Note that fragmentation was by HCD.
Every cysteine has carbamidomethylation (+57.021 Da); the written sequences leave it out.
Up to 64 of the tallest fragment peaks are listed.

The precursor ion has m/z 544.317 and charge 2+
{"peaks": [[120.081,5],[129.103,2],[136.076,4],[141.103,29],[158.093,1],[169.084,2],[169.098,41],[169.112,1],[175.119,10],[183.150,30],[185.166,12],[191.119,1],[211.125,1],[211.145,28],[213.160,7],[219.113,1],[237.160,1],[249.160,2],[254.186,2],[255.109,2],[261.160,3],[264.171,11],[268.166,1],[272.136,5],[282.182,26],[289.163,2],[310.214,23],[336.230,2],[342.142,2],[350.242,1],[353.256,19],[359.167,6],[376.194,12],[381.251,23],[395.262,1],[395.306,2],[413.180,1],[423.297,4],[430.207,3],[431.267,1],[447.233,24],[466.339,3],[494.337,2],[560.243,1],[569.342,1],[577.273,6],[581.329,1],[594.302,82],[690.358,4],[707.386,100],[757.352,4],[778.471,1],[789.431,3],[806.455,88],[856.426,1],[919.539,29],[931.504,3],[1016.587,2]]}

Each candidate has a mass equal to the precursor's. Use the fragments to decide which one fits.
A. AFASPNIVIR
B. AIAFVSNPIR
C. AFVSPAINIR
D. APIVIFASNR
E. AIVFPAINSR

D.

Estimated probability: 0.99
Ion assignments: 707.386 y6, 806.455 y7, 594.302 y5, 169.098 b2, 183.150 internal PI-CO, 919.539 y8, 141.103 a2, 211.145 internal PI, 282.182 b3, 447.233 y4, 310.214 internal PIV, 381.251 b4, 353.256 a4, 376.194 y3, 185.166 internal IV-CO, 264.171 b3-H2O, 175.119 y1, 213.160 internal IV, 577.273 y5-NH3, 359.167 y3-NH3, 272.136 y2-NH3, 120.081 imm F, 690.358 y6-NH3, 423.297 internal PIVI, 466.339 a5, 430.207 y4-NH3, 261.160 internal IF, 789.431 y7-NH3, 254.186 a3, 494.337 b5, 289.163 y2, 1016.587 y9, 431.267 internal VIFA, 158.093 y1-NH3, 219.113 internal FA, 191.119 internal FA-CO